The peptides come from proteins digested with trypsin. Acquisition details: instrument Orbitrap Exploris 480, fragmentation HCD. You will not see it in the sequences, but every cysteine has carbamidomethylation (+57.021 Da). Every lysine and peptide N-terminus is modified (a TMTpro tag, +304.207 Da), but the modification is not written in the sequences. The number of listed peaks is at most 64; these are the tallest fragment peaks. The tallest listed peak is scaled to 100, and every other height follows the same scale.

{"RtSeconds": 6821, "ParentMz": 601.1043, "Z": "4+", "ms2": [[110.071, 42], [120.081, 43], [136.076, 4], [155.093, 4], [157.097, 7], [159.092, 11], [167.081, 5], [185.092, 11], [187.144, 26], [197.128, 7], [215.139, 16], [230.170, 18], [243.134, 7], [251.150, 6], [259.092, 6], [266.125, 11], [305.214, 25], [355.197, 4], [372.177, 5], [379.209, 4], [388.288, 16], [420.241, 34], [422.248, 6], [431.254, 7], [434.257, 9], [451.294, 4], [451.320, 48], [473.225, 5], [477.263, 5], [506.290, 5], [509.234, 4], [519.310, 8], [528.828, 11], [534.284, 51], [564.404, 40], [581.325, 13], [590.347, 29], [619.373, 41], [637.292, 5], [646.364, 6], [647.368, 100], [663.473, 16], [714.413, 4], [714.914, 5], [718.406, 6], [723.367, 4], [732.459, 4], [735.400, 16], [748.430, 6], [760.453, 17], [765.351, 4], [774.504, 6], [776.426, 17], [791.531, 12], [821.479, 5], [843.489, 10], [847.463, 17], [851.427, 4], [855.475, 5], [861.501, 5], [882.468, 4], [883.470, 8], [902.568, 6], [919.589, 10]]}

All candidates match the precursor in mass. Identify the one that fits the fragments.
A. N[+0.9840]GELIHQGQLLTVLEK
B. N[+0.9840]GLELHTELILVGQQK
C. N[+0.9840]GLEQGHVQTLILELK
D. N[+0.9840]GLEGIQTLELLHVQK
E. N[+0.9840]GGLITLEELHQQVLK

E fits best.

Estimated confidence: 99%
Matched peaks: imm. H at 110.07 | int. IT-CO at 187.14 | int. IT-H2O at 197.13 | int. IT at 215.14 | int. LE at 243.13 | int. LH at 251.15 | int. EE at 259.09 | int. HQ at 266.13 | tag ion at 305.21 | int. LEE at 372.18 | int. LHQ at 379.21 | b1 at 420.24 | y1 at 451.32 | int. TLEE at 473.23 | b2 at 477.26 | a3 at 506.29 | int. EELH at 509.23 | y6 2+ at 528.83 | b3 at 534.28 | y2 at 564.40 | a4 at 619.37 | b4 at 647.37 | y3 at 663.47 | y9 2+ at 714.41 | y9 2+ isotope at 714.91 | a5 at 732.46 | b5 at 760.45 | y4-NH3 at 774.50 | y4 at 791.53 | y11 2+ at 821.48 | b6-H2O at 843.49 | b6 at 861.50 | y5-NH3 at 902.57 | y5 at 919.59